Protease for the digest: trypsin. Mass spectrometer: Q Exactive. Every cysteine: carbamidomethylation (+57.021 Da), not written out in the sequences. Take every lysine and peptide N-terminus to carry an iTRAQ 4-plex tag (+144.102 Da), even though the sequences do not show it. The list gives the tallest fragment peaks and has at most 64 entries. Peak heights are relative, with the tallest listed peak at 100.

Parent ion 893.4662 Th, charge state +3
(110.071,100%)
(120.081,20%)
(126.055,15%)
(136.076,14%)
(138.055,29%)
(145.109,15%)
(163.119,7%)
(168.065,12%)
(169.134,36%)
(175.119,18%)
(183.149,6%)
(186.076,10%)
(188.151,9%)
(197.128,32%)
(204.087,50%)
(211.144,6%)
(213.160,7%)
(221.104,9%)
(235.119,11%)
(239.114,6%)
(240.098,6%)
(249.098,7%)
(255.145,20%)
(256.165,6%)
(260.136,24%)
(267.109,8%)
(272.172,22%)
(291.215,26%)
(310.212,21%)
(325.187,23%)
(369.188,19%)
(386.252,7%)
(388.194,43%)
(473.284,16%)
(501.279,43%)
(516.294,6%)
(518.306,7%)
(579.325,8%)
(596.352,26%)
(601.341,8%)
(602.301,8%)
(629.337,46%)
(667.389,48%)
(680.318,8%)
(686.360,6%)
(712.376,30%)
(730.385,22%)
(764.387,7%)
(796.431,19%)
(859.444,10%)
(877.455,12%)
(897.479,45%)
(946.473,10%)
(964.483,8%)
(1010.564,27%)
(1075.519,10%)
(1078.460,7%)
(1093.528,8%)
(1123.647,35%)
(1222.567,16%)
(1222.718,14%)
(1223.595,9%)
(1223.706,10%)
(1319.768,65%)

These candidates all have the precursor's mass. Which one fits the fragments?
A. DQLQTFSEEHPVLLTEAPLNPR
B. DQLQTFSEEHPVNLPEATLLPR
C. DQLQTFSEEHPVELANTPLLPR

(A)
Matched b and y ions by option: 20 for A, 15 for B and 15 for C.

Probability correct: 0.99
Interpreted peaks:
mz,ion
110.071,Imm-H
120.081,Imm-F
145.109,cleaved tag
169.134,int. PV-CO
175.119,y1
183.149,int. PL-CO
197.128,int. PV
211.144,int. PL
213.160,int. VL
235.119,int. HP
239.114,int. EH-CO
249.098,int. EH-H2O
255.145,y2-NH3
260.136,b1
267.109,int. EH
272.172,y2
310.212,int. PVL
325.187,int. PLN
369.188,y3-NH3
388.194,b2
473.284,a3
501.279,b3
579.325,y5-NH3
596.352,y5
601.341,a4
629.337,b4
667.389,y6
680.318,b10^2
712.376,b5-H2O
730.385,b5
796.431,y7
859.444,b6-H2O
877.455,b6
897.479,y8
946.473,b7-H2O
964.483,b7
1010.564,y9
1075.519,b8-H2O
1093.528,b8
1123.647,y10
1222.567,b9
1222.718,y11
1319.768,y12